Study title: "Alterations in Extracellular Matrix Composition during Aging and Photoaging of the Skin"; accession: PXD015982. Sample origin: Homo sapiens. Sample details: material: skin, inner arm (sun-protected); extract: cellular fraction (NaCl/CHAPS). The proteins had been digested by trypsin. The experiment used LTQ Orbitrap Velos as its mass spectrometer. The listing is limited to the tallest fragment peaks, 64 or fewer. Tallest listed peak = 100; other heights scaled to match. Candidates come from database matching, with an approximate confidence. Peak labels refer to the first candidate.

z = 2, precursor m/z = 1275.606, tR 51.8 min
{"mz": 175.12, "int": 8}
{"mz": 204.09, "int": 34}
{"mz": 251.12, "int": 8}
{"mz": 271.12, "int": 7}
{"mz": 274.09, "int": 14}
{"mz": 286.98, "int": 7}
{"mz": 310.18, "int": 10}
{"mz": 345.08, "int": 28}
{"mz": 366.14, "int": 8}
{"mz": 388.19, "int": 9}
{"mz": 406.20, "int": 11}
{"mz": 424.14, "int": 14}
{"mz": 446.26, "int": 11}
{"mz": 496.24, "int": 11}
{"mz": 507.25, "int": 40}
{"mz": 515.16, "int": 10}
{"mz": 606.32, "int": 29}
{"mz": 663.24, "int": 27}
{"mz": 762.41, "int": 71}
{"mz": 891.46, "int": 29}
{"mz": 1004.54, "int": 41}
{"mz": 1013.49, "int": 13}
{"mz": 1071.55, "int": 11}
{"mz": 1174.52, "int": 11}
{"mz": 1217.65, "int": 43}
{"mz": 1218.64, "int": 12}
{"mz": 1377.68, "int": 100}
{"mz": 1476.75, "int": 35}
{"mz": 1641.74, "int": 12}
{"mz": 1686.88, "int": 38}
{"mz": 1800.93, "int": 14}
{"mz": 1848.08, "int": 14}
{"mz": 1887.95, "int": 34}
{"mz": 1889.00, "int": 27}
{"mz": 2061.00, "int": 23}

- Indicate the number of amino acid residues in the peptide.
  Its length is 26 residues.

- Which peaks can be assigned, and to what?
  [(175.12, "y1"), (406.20, "y4"), (507.25, "y5"), (606.32, "y6"), (762.41, "y8"), (891.46, "y9"), (1004.54, "y10"), (1217.65, "y13"), (1377.68, "y14"), (1476.75, "y15"), (1686.88, "y17"), (1800.93, "y19"), (1887.95, "y20"), (663.24, "b6"), (345.08, "b3-H2O"), (1641.74, "b17-H2O")]

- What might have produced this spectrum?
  {"DSC[Carbamidomethyl]KGDSGGPLVC[Carbamidomethyl]GGVLEGVVTSGSR": 0.99}

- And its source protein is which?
  Complement factor D (CFD, P00746), residues 202 to 227.

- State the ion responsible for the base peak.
  What appears at m/z 1377.68 is y14, namely the last 14 residues (CGGVLEGVVTSGSR), charge 1+.

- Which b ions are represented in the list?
  b6.

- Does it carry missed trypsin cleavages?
  Missed cleavages: 1; C-terminal to K4.